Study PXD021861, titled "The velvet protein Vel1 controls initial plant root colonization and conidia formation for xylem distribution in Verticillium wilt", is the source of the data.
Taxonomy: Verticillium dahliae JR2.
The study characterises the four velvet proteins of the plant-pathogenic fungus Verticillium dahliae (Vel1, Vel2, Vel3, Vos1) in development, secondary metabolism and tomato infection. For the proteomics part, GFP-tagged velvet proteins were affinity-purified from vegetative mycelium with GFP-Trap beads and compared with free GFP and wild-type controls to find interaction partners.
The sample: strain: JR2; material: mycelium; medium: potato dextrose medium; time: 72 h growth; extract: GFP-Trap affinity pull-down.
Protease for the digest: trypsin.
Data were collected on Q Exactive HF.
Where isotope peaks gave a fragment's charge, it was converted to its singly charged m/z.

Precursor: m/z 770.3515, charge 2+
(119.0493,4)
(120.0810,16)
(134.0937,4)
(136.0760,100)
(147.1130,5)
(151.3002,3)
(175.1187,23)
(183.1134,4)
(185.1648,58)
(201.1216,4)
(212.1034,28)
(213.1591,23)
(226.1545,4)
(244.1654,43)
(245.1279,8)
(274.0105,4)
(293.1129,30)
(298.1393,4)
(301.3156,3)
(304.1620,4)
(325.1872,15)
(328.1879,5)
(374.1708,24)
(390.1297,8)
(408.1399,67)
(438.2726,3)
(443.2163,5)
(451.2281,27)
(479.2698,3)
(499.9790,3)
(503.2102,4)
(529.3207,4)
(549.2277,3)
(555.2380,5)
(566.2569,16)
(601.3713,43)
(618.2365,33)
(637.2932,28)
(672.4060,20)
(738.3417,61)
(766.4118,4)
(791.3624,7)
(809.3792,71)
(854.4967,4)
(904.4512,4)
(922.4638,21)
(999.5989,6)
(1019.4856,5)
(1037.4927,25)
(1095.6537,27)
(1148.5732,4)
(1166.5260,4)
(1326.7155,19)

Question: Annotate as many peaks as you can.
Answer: y1 +R at 175.1187, y2 +E at 304.1620, y3 +F at 451.2281, y4 +D at 566.2569, y5 +A at 637.2932, y6 +T at 738.3417, y7 +A at 809.3792, y8 +L at 922.4638, y9 +D at 1037.4927, y10 +E at 1166.5260, b3 +(-17.03)-QVY at 374.1708, b4 +E at 503.2102, b5 +D at 618.2365, y4-17 at 549.2277, y7-18 at 791.3624, y8-18 at 904.4512, y9-18 at 1019.4856, a2 at 183.1134, int. YE at 293.1129, int. YED-18 at 390.1297, int. YED at 408.1399, immonium F at 120.0810, immonium Y at 136.0760

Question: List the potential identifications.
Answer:
  (-17.03)-QVYEDLATADFER - firm